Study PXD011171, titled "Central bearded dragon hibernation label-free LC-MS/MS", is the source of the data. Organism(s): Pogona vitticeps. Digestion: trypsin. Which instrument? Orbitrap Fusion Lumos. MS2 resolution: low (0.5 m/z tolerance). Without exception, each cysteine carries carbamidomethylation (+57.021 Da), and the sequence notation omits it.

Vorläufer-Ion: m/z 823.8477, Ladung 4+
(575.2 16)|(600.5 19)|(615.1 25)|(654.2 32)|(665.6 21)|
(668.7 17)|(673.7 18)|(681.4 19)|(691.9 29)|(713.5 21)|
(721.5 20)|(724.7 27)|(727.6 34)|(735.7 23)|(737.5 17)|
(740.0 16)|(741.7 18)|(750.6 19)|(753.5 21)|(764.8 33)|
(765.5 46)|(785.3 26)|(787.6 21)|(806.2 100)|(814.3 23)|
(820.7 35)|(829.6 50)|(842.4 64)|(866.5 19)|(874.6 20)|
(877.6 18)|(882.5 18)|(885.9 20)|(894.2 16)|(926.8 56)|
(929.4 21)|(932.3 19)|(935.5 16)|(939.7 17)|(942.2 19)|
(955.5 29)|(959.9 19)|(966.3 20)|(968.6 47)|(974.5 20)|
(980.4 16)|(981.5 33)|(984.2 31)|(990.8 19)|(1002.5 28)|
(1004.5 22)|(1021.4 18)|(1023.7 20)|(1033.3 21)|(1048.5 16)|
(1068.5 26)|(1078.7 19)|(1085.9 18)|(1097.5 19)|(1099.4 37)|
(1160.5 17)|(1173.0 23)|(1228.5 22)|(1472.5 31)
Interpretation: GLGDHEMDEDEEDYESSSAKLLGMSFMNR
ID confidence: near certain
Could also be: -
Modified residues: none | Formula: C135H206N36O54S3 | Calculated monoisotopic mass: 3291.3642 Da | Precursor error: -0.8 ppm | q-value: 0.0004 | Protein's organism: Pogona vitticeps | Observed mass: 3291.362 Da
Annotated peaks:
654.2 y5
721.5 y13^2
764.8 y14^2
785.3 y6
829.6 y15^2
842.4 y7
926.8 b16^2
955.5 y8
966.3 b9-18
968.6 y17^2
984.2 y25^3 or b9
1004.5 b18-18^2
1033.3 y18^2
1068.5 y9
1097.5 y19^2
1099.4 b10
1160.5 b21-18^2
1228.5 b11
1472.5 b13